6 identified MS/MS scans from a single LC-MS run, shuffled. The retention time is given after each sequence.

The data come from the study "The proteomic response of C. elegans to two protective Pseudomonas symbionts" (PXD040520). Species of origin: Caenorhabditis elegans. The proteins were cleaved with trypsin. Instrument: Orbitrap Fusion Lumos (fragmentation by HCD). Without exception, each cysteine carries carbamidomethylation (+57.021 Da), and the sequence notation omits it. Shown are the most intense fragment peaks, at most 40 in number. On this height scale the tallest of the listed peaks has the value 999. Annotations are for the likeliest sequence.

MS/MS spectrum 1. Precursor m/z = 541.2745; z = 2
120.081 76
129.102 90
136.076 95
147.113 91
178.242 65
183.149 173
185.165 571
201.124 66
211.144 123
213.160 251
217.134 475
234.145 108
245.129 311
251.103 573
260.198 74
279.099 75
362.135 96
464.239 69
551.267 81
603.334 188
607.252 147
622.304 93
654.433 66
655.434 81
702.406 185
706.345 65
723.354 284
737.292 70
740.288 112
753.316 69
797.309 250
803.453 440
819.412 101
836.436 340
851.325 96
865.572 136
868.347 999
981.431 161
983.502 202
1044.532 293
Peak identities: y1 (147.113), y2 (260.198), y5 (603.334), y6 (702.406), y7 (803.453), b2 (279.099), y1-H2O (129.102), b3-H2O (362.135), a2 (251.103), immonium Y (136.076)
Assignment: DYTVEDVLK (secure, 99%)
RT (min): 108.3

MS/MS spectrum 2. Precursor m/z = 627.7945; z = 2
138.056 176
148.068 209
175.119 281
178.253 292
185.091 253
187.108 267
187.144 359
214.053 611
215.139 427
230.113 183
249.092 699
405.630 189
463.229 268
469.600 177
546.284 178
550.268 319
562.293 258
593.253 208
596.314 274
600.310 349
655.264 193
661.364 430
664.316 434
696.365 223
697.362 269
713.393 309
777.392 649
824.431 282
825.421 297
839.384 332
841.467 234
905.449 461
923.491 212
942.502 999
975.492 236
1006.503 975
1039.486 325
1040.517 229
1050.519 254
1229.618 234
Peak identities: y1 (175.119), y4 (550.268), y5 (664.316), y6 (777.392), y7 (905.449), y8 (1006.503), b2 (249.092), y5-CH4SO (600.310), y6-CH4SO (713.393), y8-CH4SO (942.502), b2-CH4SO (185.091)
Assignment: TM(ox)TQLNIM(ox)DR (secure, 99%)
RT (min): 51.1

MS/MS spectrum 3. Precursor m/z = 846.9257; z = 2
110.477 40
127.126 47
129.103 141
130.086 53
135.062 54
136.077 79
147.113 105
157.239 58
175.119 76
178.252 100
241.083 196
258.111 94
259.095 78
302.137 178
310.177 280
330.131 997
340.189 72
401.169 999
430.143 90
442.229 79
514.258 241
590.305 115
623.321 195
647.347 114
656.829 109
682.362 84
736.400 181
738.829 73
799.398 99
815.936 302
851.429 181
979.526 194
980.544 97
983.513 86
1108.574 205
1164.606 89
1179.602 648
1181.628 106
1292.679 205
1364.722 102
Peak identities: y1 (147.113), y2 (310.177), y6 (623.321), y7 (736.400), y8 (851.429), y9 (979.526), y10 (1108.574), y11 (1179.602), y11++ (590.305), y12 (1292.679), y13++ (682.362), b2 (259.095), b3 (330.131), b4 (401.169), b5 (514.258), b13++ (656.829), y1-H2O (129.103), y1-NH3 (130.086), b2-H2O (241.083), a3 (302.137), int DAA (258.111), immonium Y (136.077)
Assignment: (ac)-TDAAIAEKDLGNAAYK (secure, 99%)
RT (min): 96.4

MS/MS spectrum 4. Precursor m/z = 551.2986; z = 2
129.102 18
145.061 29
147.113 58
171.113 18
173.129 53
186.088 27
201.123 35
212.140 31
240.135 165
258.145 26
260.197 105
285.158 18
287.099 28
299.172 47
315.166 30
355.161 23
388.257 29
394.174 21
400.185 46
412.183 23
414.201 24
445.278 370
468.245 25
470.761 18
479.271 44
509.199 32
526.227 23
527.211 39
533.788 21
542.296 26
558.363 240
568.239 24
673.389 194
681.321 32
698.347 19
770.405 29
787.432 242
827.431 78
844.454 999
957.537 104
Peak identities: y1 (147.113), y2 (260.197), y3 (388.257), y4 (445.278), y5 (558.363), y6 (673.389), y7 (787.432), y8 (844.454), y9 (957.537), y9++ (479.271), b2 (145.061), b3 (258.145), b4 (315.166), y1-H2O (129.102), y7-NH3 (770.405), y8-NH3 (827.431), y9-NH3++ (470.761), b3-H2O (240.135), b5-NH3 (412.183), b6-H2O (526.227), b6-NH3 (527.211), precursor-H2O++ (542.296), int LG (171.113), int SL-CO (173.129), int GQ (186.088), int SL (201.123), int LGN (285.158), int GND (287.099), int IGQ (299.172), int LGND (400.185), int DIGQ (414.201)
Assignment: GSLGNDIGQIK (secure, 99%)
RT (min): 66.3

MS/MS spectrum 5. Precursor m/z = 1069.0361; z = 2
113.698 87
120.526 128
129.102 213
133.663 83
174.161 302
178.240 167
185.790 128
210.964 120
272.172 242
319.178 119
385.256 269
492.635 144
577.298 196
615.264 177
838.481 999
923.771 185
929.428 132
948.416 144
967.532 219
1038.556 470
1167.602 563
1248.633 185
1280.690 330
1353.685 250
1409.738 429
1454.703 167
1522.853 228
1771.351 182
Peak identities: y2 (272.172), y3 (385.256), y7 (838.481), y8 (967.532), y9 (1038.556), y10 (1167.602), y11 (1280.690), y12 (1409.738), b6 (615.264)
Assignment: AVEDAEIELEAEPQIDIPR (secure, 99%)
RT (min): 127.2

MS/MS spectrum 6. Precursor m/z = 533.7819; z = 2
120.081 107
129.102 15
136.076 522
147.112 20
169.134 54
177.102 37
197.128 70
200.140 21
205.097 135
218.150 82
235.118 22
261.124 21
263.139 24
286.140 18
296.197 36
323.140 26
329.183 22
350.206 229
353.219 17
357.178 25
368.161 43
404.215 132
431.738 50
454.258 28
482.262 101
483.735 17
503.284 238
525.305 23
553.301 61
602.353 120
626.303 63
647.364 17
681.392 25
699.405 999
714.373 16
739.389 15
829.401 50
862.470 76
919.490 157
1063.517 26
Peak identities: y1 (147.112), y2 (218.150), y4 (404.215), y5 (503.284), y6 (602.353), y7 (699.405), y7++ (350.206), y8 (862.470), y8++ (431.738), y9 (919.490), b2 (205.097), b3 (368.161), y1-H2O (129.102), y2-H2O (200.140), y3-H2O (329.183), y7-H2O (681.392), a2 (177.102), int PV-CO (169.134), int PV (197.128), int YP (261.124), int VGE (286.140), int PVV (296.197), int PVVG (353.219), int VGEA (357.178), int PVVGE (482.262), int PVVGEA (553.301), immonium F (120.081), immonium Y (136.076)
Assignment: FGYPVVGEAK (secure, 99%)
RT (min): 81.1